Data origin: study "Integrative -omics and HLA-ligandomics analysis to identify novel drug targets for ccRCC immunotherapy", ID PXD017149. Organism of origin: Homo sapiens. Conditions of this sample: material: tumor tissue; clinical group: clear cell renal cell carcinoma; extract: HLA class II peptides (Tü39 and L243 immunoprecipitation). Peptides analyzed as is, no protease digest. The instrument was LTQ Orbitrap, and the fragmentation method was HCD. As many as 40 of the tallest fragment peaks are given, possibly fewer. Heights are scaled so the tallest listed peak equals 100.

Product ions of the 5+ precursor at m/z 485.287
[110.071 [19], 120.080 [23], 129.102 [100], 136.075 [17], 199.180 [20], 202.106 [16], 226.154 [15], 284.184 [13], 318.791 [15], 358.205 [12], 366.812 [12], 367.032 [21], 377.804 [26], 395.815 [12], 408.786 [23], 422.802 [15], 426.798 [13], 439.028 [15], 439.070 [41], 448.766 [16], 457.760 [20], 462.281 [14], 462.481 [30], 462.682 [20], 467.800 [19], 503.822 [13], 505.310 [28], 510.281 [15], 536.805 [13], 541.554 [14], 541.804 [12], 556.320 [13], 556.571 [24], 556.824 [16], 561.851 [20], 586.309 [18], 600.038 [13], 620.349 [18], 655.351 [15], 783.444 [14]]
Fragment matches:
- y6+, 655.351
- y7+, 783.444
- y8++, 448.766
- y9++, 505.310
- y10++, 561.851
- y16+++, 600.038
- y20^5, 462.281
- imm(H), 110.071
- imm(F), 120.080
- y20^5 iso1, 462.481
- y20^5 iso2, 462.682
Sequence: DPKFHPLHSKIIIIKKGHAKD (prob. 90%)
Mods: none
Stretches of unproven order: P2-H5, P6-I11, K16-D21